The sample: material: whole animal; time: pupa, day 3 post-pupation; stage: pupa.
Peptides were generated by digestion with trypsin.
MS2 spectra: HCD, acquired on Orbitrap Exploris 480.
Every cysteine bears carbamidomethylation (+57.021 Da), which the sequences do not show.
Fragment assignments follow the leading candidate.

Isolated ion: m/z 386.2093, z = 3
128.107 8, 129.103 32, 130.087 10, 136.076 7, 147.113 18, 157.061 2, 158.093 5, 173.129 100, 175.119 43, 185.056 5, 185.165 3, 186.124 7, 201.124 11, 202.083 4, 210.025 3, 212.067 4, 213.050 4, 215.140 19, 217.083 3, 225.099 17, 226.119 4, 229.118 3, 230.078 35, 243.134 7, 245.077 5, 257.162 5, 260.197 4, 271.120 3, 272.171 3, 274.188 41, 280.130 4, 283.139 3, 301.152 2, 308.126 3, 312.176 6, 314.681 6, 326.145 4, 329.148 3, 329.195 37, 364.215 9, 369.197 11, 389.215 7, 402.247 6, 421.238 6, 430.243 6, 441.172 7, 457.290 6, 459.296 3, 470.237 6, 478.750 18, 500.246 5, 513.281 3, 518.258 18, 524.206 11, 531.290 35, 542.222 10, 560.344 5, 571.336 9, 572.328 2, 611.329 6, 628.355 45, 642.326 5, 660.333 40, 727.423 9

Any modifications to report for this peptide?
No.

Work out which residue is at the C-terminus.
Arginine (R).

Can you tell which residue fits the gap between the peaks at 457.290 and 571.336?
The two peaks differ by 114.046; this matches asparagine (N), residue mass 114.043.

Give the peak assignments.
y1 (175.119); y3 (329.195); y4 (457.290); y5 (571.336); y6 (628.355); y6^2 (314.681); y7 (727.423); y7^2 (364.215); y8^2 (421.238); y9^2 (478.750); b2 (201.124); y1-NH3 (158.093); y6-NH3 (611.329); y9-NH3^2 (470.237); a2 (173.129); DN-CO internal (202.083); LD internal (229.118); DN internal (230.078); DNV internal (329.148)

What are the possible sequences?
1. SLDNVGNKPGR	secure
Further peaks fit a co-eluting peptide: SHTDTVEDVR/3 at m/z 386.85, with b2 (225.099); y2 (274.188); b3 (326.145); y3 (389.215); b4 (441.172); y4 (518.258); b5 (542.222)